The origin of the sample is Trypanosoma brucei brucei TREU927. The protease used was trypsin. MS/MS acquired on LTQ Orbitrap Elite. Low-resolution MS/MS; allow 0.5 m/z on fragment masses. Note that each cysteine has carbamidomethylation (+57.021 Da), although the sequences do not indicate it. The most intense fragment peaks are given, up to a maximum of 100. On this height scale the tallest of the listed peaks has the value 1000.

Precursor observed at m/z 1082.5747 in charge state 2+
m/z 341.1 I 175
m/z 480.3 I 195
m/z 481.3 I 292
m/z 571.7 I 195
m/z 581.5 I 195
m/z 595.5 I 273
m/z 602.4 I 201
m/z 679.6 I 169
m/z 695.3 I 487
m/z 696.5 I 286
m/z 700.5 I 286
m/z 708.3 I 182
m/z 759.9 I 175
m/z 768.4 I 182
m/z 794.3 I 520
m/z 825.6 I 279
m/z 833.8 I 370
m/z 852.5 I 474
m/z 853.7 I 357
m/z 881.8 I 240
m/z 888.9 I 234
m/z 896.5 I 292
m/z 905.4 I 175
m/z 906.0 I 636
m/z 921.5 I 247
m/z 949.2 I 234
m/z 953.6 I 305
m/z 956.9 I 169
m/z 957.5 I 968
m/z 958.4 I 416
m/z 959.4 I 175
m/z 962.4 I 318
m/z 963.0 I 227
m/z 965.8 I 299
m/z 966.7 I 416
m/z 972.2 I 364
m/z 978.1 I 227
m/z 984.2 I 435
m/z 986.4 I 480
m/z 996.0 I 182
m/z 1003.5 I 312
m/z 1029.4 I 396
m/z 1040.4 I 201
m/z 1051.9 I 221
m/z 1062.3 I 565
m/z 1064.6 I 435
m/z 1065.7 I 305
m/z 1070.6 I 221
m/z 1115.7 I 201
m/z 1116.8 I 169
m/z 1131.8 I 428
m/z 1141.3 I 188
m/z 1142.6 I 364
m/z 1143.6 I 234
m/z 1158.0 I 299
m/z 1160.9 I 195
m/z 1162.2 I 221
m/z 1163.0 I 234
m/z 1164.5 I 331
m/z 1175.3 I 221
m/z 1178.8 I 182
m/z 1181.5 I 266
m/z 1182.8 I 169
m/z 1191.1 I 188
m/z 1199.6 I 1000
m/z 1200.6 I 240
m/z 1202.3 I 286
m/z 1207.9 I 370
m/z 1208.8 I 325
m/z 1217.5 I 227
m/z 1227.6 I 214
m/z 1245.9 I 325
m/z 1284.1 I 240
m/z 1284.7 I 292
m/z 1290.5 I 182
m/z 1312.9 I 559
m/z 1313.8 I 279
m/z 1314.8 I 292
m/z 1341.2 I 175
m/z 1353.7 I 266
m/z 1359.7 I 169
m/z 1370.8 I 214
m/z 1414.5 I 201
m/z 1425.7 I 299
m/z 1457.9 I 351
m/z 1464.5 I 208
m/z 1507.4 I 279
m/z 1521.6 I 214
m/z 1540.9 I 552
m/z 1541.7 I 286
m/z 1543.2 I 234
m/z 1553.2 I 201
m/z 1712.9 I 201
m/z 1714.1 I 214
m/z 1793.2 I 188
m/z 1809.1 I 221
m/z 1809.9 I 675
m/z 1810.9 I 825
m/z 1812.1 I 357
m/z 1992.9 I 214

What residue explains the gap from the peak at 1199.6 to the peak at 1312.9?
The gap equals 113.3 and corresponds to leucine or isoleucine (L/I), which has a residue mass of 113.1.

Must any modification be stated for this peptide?
No, none to report.

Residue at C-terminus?
Lysine [K].

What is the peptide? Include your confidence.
{"AGLLPTADILELYVTMNSDK": 0.90}

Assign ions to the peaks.
- y10, 1199.6
- y8, 957.5
- y16 M+1, 1810.9
- y16, 1809.9
- y11, 1312.9
- y13, 1540.9
- y7, 794.3
- y6, 695.3
- b9, 852.5
- y8 M+1, 958.4
- b12, 1207.9
- b12 M+1, 1208.8
- y17^2, 962.4
- b10, 965.8
- y12, 1425.7
- y6 M+1, 696.5
- y11 M+1, 1313.8
- y10-H2O, 1181.5
- y10 M+1, 1200.6
- y9, 1070.6
- b13, 1370.8
- y15 M+1, 1714.1
- y15, 1712.9
- y16^2, 905.4

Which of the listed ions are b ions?
b9, b10, b12 and b13.